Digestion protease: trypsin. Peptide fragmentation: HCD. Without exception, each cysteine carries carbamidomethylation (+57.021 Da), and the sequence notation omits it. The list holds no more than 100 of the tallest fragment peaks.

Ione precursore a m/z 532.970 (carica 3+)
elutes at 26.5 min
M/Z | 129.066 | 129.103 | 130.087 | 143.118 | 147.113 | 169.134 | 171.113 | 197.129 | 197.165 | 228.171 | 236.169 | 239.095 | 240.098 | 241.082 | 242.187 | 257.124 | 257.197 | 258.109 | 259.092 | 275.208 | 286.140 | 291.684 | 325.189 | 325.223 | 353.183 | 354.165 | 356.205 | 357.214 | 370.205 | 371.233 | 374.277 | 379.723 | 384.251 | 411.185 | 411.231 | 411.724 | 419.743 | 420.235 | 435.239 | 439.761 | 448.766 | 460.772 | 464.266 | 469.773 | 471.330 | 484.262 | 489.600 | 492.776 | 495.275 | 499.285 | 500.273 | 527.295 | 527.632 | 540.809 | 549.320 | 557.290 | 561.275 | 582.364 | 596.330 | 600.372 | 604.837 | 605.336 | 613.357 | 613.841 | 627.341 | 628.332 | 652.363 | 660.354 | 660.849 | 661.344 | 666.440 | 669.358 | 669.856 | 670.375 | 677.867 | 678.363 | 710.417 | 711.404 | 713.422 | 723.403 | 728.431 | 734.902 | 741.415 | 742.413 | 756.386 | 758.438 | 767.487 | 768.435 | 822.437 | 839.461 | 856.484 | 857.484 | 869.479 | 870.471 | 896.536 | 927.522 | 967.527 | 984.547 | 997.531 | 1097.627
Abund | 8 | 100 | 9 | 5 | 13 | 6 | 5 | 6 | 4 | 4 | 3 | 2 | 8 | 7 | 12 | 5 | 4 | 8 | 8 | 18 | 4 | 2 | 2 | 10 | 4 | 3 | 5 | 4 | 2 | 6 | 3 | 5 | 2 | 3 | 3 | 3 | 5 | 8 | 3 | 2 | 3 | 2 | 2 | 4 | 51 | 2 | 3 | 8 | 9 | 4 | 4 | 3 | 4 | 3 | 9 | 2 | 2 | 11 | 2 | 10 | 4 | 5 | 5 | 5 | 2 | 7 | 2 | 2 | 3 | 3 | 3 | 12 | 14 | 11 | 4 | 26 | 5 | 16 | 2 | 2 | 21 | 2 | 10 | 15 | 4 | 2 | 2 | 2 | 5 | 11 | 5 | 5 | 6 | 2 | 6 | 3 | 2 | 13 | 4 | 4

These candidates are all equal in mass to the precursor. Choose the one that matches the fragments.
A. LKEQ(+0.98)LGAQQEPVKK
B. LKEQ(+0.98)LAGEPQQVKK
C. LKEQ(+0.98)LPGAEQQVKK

Answer: A
b and y ion matches: 26 for A, 19 for B and 18 for C.

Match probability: 99%
Peak assignments: 129.07 -> internal-GA, 129.10 -> y1-18, 130.09 -> y1-17, 143.12 -> internal-LG-28, 147.11 -> y1, 169.13 -> internal-PV-28, 171.11 -> internal-LG, 197.13 -> internal-PV, 228.17 -> internal-VK, 236.17 -> y4^2+, 240.10 -> internal-QE-18, 241.08 -> internal-EQ(+0.98)-18, 242.19 -> b2, 257.12 -> internal-QQ, 257.20 -> y2-18, 258.11 -> internal-QE, 259.09 -> internal-EQ(+0.98), 275.21 -> y2, 291.68 -> y5-18^2+, 325.22 -> internal-PVK, 356.21 -> y6-17^2+, 371.23 -> b3, 374.28 -> y3, 419.74 -> y7-18^2+, 420.24 -> y7-17^2+, 435.24 -> b8^2+, 464.27 -> y8^2+, 471.33 -> y4, 484.26 -> y9-17^2+, 492.78 -> y9^2+, 495.28 -> y13^3+, 500.27 -> b4, 527.30 -> precursor-17^3+, 527.63 -> precursor-17^3+ 13C, 540.81 -> y10-17^2+, 549.32 -> y10^2+, 582.36 -> y5-18, 596.33 -> b5-17, 600.37 -> y5, 604.84 -> y11-18^2+, 605.34 -> y11-18^2+ 13C, 613.36 -> b5, 613.84 -> y11^2+, 652.36 -> b6-18, 669.36 -> y12-18^2+, 669.86 -> y12-17^2+, 670.38 -> b6, 678.36 -> y12^2+, 710.42 -> y6-18, 711.40 -> y6-17, 713.42 -> a7, 723.40 -> b7-18, 728.43 -> y6, 741.42 -> b7, 742.41 -> y13^2+, 839.46 -> y7-17, 856.48 -> y7, 857.48 -> y7 13C, 869.48 -> b8, 927.52 -> y8, 967.53 -> y9-17, 984.55 -> y9, 997.53 -> b9, 1097.63 -> y10